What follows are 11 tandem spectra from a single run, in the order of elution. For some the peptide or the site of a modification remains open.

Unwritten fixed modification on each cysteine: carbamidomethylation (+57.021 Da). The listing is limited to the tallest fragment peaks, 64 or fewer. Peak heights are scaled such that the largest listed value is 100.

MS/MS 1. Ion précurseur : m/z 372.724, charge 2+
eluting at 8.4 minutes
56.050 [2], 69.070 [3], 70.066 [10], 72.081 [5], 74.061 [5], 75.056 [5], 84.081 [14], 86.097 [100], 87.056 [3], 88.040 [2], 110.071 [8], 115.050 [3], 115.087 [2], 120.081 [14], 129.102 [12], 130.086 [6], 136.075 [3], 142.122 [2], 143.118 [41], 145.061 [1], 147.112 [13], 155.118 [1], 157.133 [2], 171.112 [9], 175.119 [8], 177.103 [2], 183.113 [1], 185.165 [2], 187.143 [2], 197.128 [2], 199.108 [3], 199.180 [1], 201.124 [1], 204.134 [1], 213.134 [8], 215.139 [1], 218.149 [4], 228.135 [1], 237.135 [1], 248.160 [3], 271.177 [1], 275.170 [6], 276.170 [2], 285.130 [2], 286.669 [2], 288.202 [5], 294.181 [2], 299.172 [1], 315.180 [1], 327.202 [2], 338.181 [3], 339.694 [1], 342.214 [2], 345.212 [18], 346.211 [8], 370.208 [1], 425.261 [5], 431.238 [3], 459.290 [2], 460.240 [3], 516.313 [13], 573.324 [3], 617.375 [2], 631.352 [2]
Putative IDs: unidentified

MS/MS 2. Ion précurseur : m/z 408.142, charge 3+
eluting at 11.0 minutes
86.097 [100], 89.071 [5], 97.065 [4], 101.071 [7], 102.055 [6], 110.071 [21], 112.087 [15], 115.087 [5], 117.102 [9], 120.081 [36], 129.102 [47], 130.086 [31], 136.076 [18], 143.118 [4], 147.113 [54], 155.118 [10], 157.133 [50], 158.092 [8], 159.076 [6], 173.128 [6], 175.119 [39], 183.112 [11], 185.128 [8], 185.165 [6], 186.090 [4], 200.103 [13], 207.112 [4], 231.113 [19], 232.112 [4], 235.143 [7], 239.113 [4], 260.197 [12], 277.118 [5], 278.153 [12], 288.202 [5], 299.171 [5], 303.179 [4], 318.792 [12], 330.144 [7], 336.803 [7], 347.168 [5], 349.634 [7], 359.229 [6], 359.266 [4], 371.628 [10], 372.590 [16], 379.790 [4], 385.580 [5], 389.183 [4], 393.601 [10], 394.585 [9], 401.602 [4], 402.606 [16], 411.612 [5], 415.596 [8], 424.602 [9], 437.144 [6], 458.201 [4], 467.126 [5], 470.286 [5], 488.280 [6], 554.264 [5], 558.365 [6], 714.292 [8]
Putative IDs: unassigned

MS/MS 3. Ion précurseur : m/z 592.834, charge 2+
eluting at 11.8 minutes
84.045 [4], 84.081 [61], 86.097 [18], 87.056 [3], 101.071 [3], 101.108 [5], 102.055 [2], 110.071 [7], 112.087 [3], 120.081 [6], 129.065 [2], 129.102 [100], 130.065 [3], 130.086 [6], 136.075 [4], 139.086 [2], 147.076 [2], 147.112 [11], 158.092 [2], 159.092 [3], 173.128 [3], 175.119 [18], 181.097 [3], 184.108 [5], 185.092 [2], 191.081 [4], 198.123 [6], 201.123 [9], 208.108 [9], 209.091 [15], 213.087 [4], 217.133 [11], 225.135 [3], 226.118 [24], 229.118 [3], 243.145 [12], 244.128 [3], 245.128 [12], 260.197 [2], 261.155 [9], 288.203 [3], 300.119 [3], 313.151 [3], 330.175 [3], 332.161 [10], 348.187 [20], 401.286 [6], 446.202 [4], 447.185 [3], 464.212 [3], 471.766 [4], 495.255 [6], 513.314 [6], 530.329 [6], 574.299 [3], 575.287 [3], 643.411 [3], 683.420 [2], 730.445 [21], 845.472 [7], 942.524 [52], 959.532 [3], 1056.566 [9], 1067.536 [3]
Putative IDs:
1. KNPDSLELIR, 99%
Share of listed intensity explained: 46%
Fragment matches: imm(E-18) (84.045), imm(K-17) (84.081), imm(L/I) (86.097), imm(N) (87.056), a1 (101.108), imm(E) (102.055), imm(R-17) (112.087), y1-17 (158.092), y1 (175.119), b2-18 (225.135), b2-17 (226.118), b2 (243.145), y2 (288.203), PDS internal (300.119), y3 (401.286), y8(2+) (471.766), y4 (530.329), y5 (643.411), y6 (730.445), y7 (845.472), y8 (942.524), y9 (1056.566)

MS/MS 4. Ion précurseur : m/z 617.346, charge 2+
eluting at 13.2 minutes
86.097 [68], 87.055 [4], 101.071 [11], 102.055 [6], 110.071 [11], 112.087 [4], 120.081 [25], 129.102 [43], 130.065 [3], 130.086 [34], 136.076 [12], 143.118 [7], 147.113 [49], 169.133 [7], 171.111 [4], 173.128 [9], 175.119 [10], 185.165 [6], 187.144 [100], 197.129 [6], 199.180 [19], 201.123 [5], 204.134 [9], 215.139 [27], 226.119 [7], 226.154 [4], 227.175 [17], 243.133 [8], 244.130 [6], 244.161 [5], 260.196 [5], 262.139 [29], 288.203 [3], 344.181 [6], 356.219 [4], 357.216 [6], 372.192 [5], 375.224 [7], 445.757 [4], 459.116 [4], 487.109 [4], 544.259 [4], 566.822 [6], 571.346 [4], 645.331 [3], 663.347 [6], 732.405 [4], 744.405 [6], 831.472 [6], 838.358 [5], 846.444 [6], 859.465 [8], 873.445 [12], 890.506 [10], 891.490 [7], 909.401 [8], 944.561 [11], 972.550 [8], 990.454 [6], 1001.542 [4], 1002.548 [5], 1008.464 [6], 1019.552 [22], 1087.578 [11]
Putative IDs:
1. TLKIWDVSSGK, 35%
2. TLKIDWVSSGK, 10%
3. other, 55%
The order of two neighbouring residues is in doubt.
Fragment matches (first sequence): imm(L/I) (86.097), y1-18 (129.102), y1-17 (130.086), y1 (147.113), a2 (187.144), b2-18 (197.129), y2 (204.134), b2 (215.139), y10(2+) (566.822), y8-18 (873.445), y9-18 (1001.542), y9-18+i (1002.548), y9 (1019.552), b10 (1087.578)

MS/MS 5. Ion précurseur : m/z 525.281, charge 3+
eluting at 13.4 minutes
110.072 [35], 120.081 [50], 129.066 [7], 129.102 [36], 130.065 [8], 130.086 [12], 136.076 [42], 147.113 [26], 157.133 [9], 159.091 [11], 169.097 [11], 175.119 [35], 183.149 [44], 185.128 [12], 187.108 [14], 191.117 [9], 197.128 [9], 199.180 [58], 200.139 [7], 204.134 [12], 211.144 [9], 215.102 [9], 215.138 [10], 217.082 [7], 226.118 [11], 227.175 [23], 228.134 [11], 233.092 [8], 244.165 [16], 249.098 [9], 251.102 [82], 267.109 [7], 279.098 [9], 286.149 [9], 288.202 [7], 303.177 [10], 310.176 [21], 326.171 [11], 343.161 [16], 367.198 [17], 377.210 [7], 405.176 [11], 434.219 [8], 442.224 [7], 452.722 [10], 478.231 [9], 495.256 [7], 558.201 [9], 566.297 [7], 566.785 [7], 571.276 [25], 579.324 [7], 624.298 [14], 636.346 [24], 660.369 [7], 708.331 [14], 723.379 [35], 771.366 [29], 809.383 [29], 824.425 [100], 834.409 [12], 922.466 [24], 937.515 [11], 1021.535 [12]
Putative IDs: not identified

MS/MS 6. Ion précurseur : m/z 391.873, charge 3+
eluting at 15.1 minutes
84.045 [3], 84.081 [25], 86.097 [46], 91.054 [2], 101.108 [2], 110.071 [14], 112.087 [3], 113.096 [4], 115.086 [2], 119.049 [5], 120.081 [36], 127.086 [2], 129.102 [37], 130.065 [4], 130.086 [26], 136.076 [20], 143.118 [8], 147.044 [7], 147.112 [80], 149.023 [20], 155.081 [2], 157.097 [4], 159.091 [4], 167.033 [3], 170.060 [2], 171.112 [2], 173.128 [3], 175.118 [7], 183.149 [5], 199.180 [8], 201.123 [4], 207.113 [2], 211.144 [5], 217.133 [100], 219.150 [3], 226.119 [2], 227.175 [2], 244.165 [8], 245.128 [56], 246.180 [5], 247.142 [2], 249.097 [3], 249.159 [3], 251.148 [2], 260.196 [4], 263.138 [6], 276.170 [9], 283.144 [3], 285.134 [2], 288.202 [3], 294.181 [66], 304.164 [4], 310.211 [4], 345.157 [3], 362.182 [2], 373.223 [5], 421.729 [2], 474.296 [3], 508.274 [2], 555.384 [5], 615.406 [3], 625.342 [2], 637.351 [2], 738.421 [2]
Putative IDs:
1. SPFSLNHFPK, 90%
Share of listed intensity explained: 41%
Fragment matches: imm(K-17) (84.081), imm(L/I) (86.097), imm(K) (101.108), imm(H) (110.071), imm(F) (120.081), y1-18 (129.102), y1-17 (130.086), y1 (147.112), a2 (157.097), y2 (244.165), a3 (304.164), y3-18 (373.223), y7(2+) (421.729)

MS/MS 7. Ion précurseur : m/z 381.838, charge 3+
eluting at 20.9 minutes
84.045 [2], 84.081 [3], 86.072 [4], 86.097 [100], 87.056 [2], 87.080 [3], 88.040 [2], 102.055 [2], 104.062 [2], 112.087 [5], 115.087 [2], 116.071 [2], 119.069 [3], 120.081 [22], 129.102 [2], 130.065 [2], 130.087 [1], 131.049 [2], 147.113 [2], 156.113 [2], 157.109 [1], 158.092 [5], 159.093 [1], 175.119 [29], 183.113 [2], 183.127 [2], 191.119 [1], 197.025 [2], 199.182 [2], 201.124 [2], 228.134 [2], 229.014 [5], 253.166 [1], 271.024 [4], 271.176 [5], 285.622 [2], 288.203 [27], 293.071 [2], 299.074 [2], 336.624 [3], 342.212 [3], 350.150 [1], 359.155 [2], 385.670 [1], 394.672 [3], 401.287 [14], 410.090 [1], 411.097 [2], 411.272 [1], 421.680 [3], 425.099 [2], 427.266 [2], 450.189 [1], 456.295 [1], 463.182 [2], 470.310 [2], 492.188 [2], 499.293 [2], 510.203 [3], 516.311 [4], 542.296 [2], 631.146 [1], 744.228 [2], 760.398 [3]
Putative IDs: unknown

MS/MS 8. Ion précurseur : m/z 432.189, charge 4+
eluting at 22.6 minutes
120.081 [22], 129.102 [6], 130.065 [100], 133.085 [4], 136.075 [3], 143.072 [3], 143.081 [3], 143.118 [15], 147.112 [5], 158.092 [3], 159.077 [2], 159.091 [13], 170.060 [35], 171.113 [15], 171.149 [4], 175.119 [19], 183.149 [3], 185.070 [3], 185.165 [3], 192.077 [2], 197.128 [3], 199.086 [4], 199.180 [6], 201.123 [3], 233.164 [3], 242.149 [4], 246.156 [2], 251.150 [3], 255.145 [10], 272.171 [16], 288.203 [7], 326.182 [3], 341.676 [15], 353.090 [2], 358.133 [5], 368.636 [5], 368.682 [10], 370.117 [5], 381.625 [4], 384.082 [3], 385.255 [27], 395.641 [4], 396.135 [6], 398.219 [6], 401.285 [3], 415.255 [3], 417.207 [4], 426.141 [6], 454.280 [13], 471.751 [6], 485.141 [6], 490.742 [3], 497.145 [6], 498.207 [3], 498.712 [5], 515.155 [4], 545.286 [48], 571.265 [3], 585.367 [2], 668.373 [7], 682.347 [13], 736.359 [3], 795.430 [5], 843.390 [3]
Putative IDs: none found

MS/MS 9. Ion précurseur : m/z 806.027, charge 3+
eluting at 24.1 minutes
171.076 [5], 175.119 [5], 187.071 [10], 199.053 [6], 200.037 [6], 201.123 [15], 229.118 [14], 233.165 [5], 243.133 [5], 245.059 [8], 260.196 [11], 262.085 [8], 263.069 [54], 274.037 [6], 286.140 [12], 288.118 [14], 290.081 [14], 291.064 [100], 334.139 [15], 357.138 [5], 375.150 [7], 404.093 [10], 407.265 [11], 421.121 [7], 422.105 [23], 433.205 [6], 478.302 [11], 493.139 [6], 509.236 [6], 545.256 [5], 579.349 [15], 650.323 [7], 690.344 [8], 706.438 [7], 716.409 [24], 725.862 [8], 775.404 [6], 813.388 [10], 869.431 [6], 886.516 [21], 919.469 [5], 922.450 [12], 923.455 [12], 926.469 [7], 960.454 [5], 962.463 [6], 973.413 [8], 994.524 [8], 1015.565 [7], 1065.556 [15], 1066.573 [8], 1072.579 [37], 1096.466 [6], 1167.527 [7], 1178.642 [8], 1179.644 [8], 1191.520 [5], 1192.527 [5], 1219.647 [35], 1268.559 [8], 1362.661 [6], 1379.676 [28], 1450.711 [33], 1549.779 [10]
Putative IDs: no confident match

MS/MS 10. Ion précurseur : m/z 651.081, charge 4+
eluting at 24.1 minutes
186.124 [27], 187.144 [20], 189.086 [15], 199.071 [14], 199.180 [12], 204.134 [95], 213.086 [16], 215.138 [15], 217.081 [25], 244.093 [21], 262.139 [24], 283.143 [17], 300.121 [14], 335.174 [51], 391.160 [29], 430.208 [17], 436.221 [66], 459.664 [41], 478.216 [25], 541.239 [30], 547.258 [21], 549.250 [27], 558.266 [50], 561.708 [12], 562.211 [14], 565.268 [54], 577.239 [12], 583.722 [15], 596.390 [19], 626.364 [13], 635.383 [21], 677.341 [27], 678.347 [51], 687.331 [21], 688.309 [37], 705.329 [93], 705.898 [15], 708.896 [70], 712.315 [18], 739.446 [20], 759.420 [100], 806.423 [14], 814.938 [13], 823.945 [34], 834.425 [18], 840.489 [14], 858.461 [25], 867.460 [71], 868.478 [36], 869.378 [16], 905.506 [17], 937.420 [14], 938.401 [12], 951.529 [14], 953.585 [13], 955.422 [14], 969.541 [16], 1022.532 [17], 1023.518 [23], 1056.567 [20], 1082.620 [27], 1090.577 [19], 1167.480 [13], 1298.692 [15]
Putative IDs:
1. KWDQFYSETLGRPTTLIETMGK, 99%
Share of listed intensity explained: 69%
Fragment matches: y2-18 (186.124), TL-28 internal (187.144), SE-28 internal (189.086), SE-18 internal (199.071), y2 (204.134), TL internal (215.138), SE internal (217.081), DQ internal (244.093), y3 (335.174), DQF internal (391.160), b3 (430.208), y4 (436.221), b7(2+) (478.216), b4-17 (541.239), y5-18 (547.258), b4 (558.266), y5 (565.268), WDQF internal (577.239), a5 (677.341), y6 (678.347), b5-18 (687.331), b5-17 (688.309), b5 (705.329), y13(2+) (708.896), y14(2+) (759.420), y15-18(2+) (814.938), y15(2+) (823.945), y16-18(2+) (858.461), y16(2+) (867.460), b7-18 (937.420), b7-17 (938.401), b7 (955.422), y18(2+) (1022.532), y10 (1090.577)

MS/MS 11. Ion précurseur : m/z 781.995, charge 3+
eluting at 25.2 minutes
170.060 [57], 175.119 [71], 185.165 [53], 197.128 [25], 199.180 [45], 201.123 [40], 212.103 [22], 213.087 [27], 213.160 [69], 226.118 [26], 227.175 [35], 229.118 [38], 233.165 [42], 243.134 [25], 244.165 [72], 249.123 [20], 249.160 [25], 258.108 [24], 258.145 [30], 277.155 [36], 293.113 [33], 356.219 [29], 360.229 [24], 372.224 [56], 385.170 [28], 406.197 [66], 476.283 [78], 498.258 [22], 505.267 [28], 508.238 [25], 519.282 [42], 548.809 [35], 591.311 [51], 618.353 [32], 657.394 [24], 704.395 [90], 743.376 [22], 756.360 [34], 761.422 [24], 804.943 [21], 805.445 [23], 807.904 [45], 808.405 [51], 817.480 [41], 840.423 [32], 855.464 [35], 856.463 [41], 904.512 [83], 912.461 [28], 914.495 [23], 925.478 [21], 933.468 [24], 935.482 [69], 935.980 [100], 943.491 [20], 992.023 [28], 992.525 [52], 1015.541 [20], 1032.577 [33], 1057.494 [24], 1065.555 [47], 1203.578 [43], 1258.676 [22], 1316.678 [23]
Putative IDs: unidentified

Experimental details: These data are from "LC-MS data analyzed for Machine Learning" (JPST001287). Sample origin: Mus musculus. Recorded for this sample: strain: C57BL/6; material: liver; health: healthy adult male; extract: tryptic and Lys-C peptides. The protease here was trypsin. The instrument in this experiment was Q Exactive.